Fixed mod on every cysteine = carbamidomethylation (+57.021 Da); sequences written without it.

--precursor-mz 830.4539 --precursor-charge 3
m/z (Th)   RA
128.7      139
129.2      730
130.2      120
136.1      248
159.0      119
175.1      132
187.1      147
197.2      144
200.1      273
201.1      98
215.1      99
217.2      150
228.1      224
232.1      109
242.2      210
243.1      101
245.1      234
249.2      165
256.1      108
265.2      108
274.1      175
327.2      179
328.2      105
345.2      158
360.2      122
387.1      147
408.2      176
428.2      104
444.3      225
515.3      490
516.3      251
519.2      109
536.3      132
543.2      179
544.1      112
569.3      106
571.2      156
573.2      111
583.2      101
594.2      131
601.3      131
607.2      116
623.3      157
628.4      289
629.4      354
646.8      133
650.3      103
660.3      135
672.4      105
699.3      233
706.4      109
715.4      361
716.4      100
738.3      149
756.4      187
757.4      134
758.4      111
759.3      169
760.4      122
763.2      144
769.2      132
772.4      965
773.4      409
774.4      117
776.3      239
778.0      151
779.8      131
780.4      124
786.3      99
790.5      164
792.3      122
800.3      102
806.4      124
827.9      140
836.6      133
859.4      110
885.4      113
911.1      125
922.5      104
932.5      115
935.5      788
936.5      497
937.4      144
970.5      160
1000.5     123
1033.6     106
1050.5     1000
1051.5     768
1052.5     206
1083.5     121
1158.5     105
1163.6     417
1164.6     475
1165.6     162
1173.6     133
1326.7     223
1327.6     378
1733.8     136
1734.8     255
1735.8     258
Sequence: LKGESLKPFYYIDYGSLAVIGR
ID confidence: confident
Modified residues: none
Chemical formula: C118H181N27O32
Calculated monoisotopic mass: 2488.3366 Da
Bonds covered: 13 of 21
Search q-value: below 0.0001
Residues whose order the peaks leave open: L1-K2, G3-E4, S5-K7, P8-F9, Y10-I12, S16-L17
Fragment assignments:
- 136.1: imm Y
- 175.1: y1
- 215.1: y2-NH3 or b4++
- 232.1: y2
- 242.2: b2
- 327.2: y3-H2O
- 345.2: y3
- 428.2: b4
- 444.3: y4
- 515.3: y5
- 628.4: y6 or b6
- 715.4: y7
- 716.4: y7 13C
- 756.4: b7
- 772.4: y8
- 773.4: y8 13C
- 778.0: b13++
- 859.4: b14++
- 922.5: b16-H2O++ or y16-H2O++
- 935.5: y9
- 936.5: y9 13C
- 1000.5: b9
- 1050.5: y10
- 1051.5: y10 13C
- 1163.6: y11 or b10
- 1326.7: y12 or b11
- 1733.8: y15

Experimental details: Organism of origin: Trichodesmium erythraeum IMS101. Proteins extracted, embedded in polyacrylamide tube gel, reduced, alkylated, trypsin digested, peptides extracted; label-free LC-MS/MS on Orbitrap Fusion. Recorded for this sample: strain: IMS101. Digest: trypsin. Run on Orbitrap Fusion. Low-resolution MS/MS; allow 0.5 m/z on fragment masses.